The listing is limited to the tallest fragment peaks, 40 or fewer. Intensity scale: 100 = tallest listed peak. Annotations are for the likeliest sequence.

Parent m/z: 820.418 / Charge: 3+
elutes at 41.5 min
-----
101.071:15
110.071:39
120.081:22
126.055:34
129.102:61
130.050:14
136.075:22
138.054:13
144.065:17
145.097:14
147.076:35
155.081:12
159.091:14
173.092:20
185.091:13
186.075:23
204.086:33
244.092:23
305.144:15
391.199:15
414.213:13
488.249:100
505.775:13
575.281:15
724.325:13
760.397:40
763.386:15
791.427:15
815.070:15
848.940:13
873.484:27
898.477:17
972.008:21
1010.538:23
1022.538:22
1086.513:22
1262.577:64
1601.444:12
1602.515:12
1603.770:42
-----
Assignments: 147.076 [y(1)], 391.199 [y(3)], 488.249 [y(4)], 575.281 [y(5)], 760.397 [y(7)], 873.484 [y(8)], 1010.538 [y(9)], 505.775 [y(9)++], 791.427 [y(14)++], 848.940 [y(15)++], 898.477 [y(16)++], 972.008 [y(17)++], 1022.538 [y(18)++], 173.092 [b(2)], 130.050 [y(1)-NH3], 155.081 [b(2)-H2O], 145.097 [a(2)], 185.091 [int SP], 244.092 [int DQ], 101.071 [immonium Q], 110.071 [immonium H], 120.081 [immonium F]
Proposed sequence: ATDQTFVDKLMAQHLGKSPPFQ (very high)
Molecular formula: C110H171N29O33S | Intensity explained: 55% | Bonds covered: 13 of 21 | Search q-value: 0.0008 | Source protein: Myosin heavy chain, muscle-like isoform X2 (LOC103524328, A0A3Q0JLG5) | Location: 543-564 | Taxon: Diaphorina citri

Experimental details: This sample is of Diaphorina citri origin. Which protease was used? None; the peptides were measured undigested. Instrument used: Orbitrap Fusion Lumos.